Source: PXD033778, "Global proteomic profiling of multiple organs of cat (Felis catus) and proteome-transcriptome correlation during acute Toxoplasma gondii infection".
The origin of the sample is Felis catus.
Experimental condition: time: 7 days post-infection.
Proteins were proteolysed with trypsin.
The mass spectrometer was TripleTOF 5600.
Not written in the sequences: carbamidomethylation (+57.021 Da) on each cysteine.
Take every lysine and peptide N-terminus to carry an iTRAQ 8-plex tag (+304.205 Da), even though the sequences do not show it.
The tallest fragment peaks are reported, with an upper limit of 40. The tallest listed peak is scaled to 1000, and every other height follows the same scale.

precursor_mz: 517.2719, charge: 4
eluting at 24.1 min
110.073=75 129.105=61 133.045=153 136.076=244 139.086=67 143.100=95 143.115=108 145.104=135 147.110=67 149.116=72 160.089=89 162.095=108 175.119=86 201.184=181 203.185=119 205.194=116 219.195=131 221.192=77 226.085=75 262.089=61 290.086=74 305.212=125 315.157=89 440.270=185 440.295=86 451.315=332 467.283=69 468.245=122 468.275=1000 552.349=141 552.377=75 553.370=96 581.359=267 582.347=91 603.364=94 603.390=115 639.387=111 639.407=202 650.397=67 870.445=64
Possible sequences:
1) YICENQDSISTK	99%
Modified residues: only the fixed ones
Monoisotopic mass: 2065.0611 Da
Matched intensity: 46%
Bond coverage: 6 of 11
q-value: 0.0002
Species: Felis catus
Observed mass: 2065.058 Da
Stretches of unproven order: C3-E4, N5-I9
Marked peaks: 133.045 -> C(cam) immonium, 136.076 -> Y immonium, 305.212 -> tag ion, 451.315 -> y1, 468.275 -> b1, 552.377 -> y2, 553.370 -> a2, 581.359 -> b2, 639.407 -> y3, 870.445 -> b4